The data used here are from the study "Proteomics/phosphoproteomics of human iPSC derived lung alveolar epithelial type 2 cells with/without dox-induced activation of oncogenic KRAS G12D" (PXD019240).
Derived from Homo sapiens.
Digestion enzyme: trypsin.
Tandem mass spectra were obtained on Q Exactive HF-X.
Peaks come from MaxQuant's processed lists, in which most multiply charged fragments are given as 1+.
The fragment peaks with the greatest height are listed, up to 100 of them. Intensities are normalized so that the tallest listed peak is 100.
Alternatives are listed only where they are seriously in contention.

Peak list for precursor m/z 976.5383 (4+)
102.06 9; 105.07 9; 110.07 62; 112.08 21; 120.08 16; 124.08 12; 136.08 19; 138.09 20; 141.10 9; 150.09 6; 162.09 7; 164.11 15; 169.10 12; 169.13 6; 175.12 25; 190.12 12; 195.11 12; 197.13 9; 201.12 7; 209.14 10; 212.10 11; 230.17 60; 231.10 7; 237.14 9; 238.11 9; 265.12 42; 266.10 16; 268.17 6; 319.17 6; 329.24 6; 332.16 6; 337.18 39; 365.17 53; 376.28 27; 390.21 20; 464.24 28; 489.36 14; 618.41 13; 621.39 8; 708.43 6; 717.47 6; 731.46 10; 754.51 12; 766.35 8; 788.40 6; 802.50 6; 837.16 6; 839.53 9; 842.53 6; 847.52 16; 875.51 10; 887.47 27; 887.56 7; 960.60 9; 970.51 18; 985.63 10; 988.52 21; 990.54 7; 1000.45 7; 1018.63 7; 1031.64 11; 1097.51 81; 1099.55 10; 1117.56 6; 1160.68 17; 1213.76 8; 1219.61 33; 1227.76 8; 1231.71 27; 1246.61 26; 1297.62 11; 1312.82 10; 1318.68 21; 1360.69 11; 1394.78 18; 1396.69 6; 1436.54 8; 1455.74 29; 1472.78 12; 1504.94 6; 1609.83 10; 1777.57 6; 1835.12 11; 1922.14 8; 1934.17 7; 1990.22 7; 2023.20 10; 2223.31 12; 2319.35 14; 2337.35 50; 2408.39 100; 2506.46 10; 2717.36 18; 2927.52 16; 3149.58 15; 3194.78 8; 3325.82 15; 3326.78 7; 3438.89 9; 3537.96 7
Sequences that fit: {"[TMT6plex]-MK[TMT6plex]EIAEAYLGK[TMT6plex]TVTNAVVTVPAYFNDSQR": "confident"}
Modified residues: a TMT 6/10/11-plex tag on the N-terminus, a TMT 6/10/11-plex tag on K2 and a TMT 6/10/11-plex tag on K11 | Theoretical neutral mass: 3902.1220 Da | Error: +0.5 ppm | Bonds covered: 18 of 28 | Observed mass: 3902.124 Da
Labelled peaks: 175.12 -> y1, 390.21 -> y3, 766.35 -> y6, 1000.45 -> y8, 1097.51 -> y9, 1297.62 -> y11, 1396.69 -> y12, 847.52 -> b3, 960.60 -> b4, 1031.64 -> b5, 1160.68 -> b6, 1231.71 -> b7, 1394.78 -> b8, 1922.14 -> b11, 2023.20 -> b12, 2223.31 -> b14, 2337.35 -> b15, 2408.39 -> b16, 2319.35 -> b15-H2O, 268.17 -> VPA internal, 332.16 -> PAY internal, 102.06 -> imm. E, 120.08 -> imm. F, 136.08 -> imm. Y, 230.17 -> tag ion